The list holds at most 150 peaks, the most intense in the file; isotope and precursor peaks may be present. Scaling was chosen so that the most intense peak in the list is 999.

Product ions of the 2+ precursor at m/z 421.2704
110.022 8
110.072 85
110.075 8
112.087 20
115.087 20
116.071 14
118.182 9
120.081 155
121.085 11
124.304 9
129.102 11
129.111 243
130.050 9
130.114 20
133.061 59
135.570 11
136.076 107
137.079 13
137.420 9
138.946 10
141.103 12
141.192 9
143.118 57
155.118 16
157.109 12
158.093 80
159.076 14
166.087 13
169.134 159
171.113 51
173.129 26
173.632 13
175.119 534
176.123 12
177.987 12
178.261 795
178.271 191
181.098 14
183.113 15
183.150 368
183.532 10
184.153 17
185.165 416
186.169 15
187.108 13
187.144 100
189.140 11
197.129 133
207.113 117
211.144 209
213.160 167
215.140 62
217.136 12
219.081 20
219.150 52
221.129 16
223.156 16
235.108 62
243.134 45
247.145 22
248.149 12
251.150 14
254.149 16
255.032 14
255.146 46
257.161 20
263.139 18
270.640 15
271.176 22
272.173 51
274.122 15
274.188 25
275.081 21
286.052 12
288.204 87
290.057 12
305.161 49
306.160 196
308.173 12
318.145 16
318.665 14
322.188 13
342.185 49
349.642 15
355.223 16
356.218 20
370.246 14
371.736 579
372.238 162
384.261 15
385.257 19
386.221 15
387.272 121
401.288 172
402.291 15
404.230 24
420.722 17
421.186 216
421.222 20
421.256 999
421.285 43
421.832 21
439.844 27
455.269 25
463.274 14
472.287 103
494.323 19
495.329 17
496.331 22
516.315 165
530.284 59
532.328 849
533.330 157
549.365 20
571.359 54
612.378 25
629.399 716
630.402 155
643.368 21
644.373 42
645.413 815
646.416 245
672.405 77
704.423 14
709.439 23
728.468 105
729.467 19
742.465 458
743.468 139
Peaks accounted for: [(175.119, "y1 +R"), (288.204, "y2 +I"), (401.288, "y3 +L"), (532.328, "y4 +M"), (645.413, "y5 +L"), (742.465, "y6 +P"), (371.736, "y6++"), (197.129, "b2 +VP"), (157.109, "y1-H2O"), (158.093, "y1-NH3"), (271.176, "y2-NH3"), (384.261, "y3-NH3"), (169.134, "a2"), (342.185, "int(PLM)"), (455.269, "int(PLML)"), (112.087, "immonium R-NH3"), (176.123, "y1 13C"), (372.238, "y6++ 13C"), (402.291, "y3 13C"), (533.330, "y4 13C"), (646.416, "y5 13C"), (743.468, "y6 13C")]
First choice: VPLMLIR [secure, 99%]
PTMs: none; Calculated monoisotopic mass: 840.5255 Da; Error: +0.9 ppm; Share of listed intensity explained: 38%; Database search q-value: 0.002; Source protein: Hydrolase protein (RHE_CH01379, Q2KAF4); Residues: 239-245; Measured neutral mass: 840.526 Da

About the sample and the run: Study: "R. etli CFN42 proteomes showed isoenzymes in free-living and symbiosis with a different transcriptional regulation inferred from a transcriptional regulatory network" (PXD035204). The specimen is from Rhizobium etli CFN 42. Sample details: strain: CFN42; material: free-living cells; setting: free-living culture; time: 6 h growth; medium: minimal medium with ammonium chloride and succinate. Enzyme: trypsin. Fragmentation by HCD; spectra measured on LTQ.